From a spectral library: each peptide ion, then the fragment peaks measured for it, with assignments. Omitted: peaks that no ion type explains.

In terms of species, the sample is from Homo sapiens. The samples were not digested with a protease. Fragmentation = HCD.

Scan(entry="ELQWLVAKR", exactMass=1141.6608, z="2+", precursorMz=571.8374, ions=[
    (900.534, 476, "y(7)"),
    (772.482, 999, "y(6)"),
    (586.401, 745, "y(5)"),
    (473.317, 477, "y(4)"),
    (442.265, 227, "y(7)-NH3²⁺"),
    (374.251, 325, "y(3)"),
    (371.192, 224, "b(3)"),
    (353.183, 281, "b(3)-H2O"),
    (215.139, 502, "a(2)"),
    (175.119, 236, "y(1)")
])
How sure: 99%

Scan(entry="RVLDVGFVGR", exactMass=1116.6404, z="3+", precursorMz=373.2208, ions=[
    (640.378, 168, "b(6)"),
    (634.368, 101, "y(6)"),
    (535.298, 418, "y(5)"),
    (484.288, 871, "b(4)"),
    (478.278, 116, "y(4)"),
    (369.260, 94, "b(3)"),
    (331.210, 300, "y(3)"),
    (239.151, 74, "b(2)-NH3"),
    (232.141, 233, "y(2)"),
    (175.120, 219, "y(1)"),
    (120.081, 999, "b(2)-NH3²⁺")
])
How sure: 99%

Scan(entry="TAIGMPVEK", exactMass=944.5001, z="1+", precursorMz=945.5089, ions=[
    (844.455, 18, "y(8)"),
    (773.423, 77, "y(7)"),
    (660.338, 130, "y(6)"),
    (603.319, 64, "y(5)"),
    (474.237, 38, "b(5)"),
    (472.277, 999, "y(4)"),
    (456.228, 34, "b(5)-H2O"),
    (454.268, 54, "y(4)-H2O"),
    (446.245, 23, "a(5)"),
    (375.223, 53, "y(3)"),
    (343.198, 171, "b(4)"),
    (326.172, 191, "internal PVE"),
    (325.187, 51, "b(4)-H2O"),
    (315.202, 19, "a(4)"),
    (286.177, 26, "b(3)"),
    (276.156, 214, "y(2)"),
    (258.145, 178, "y(2)-H2O"),
    (197.129, 129, "internal PV"),
    (173.092, 50, "b(2)"),
    (169.134, 95, "internal PV-CO"),
    (147.113, 20, "y(1)"),
    (145.097, 22, "a(2)"),
    (129.102, 26, "y(1)-H2O")
])
How sure: 99%

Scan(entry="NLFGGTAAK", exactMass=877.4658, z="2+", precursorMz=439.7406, ions=[
    (746.425, 112, "y(8)-H2O"),
    (651.347, 622, "y(7)"),
    (504.278, 375, "y(6)"),
    (447.258, 65, "y(5)"),
    (289.188, 86, "y(3)"),
    (287.136, 54, "internal GGTA"),
    (228.134, 168, "b(2)"),
    (218.151, 112, "y(2)"),
    (200.140, 999, "a(2)"),
    (159.077, 52, "internal GT"),
    (147.113, 85, "y(1)"),
    (131.082, 81, "internal GT-CO"),
    (129.102, 222, "y(1)-H2O"),
    (120.081, 213, "imm F")
])
How sure: 99%